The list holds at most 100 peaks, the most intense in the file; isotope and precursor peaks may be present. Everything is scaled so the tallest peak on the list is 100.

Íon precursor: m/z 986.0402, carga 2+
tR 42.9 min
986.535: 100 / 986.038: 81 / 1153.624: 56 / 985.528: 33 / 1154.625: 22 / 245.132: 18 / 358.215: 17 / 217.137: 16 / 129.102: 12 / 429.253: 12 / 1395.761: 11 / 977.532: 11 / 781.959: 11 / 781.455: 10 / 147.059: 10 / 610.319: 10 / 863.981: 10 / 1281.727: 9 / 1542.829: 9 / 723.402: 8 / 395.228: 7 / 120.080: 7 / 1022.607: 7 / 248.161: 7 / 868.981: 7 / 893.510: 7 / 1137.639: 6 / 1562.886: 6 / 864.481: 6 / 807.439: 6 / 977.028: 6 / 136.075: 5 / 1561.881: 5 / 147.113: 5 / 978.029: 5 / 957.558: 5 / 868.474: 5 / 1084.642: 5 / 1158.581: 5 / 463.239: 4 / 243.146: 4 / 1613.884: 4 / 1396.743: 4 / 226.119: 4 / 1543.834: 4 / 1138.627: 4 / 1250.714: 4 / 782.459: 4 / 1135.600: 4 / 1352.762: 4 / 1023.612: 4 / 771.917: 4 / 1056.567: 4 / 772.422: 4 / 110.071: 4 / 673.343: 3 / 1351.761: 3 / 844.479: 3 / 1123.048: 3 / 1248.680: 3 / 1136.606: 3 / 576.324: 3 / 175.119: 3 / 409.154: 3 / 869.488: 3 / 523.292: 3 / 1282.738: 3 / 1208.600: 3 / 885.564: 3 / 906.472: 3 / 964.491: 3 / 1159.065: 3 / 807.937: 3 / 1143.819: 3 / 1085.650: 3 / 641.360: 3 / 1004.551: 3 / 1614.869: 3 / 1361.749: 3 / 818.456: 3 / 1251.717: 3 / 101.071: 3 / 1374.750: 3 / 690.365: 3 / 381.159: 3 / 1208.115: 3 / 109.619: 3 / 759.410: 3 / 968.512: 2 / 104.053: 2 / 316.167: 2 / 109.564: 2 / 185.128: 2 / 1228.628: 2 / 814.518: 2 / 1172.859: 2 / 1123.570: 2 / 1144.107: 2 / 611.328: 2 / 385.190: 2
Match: MILAFNKPYGILSQFTK
Probability correct: 0.99
Elemental formula: C94H147N21O23S
Matched intensity: 69%
Protein: Pseudouridine synthase (Amuc_1578, B2ULL1)
Taxon: Akkermansia muciniphila
Measured neutral mass: 1970.066 Da
Assigned peaks:
986.54,precursor++ M+1
986.04,precursor++
1153.62,y10
1154.63,y10 M+1
245.13,b2
358.22,b3
217.14,a2
129.10,y1-H2O
429.25,b4
1395.76,y12
977.53,precursor-NH3++
610.32,y5
863.98,y15++
1281.73,y11
1542.83,y13
723.40,y6
395.23,y3
120.08,imm(F)
248.16,y2
893.51,y8
864.48,y15++ M+1
807.44,y14++
977.03,precursor-H2O++
136.08,imm(Y)
147.11,y1
978.03,precursor-NH3++ M+1
243.15,int. NK
1613.88,y14
1543.83,y13 M+1
1135.60,b10
771.92,y13++
1056.57,y9
772.42,y13++ M+1
673.34,b6-NH3
1248.68,b11
1136.61,b10 M+1
576.32,b5
523.29,y4
1282.74,y11 M+1
807.94,y14++ M+1
641.36,y11++
1361.75,b12
818.46,b7
101.07,imm(Q)
690.37,b6
104.05,imm(M)
185.13,int. LA

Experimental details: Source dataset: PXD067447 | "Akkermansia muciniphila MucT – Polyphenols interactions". This sample is of Akkermansia muciniphila ATCC BAA-835 origin. Cleaved with trypsin. MS instrument: Orbitrap Exploris 480 | fragmentation: HCD.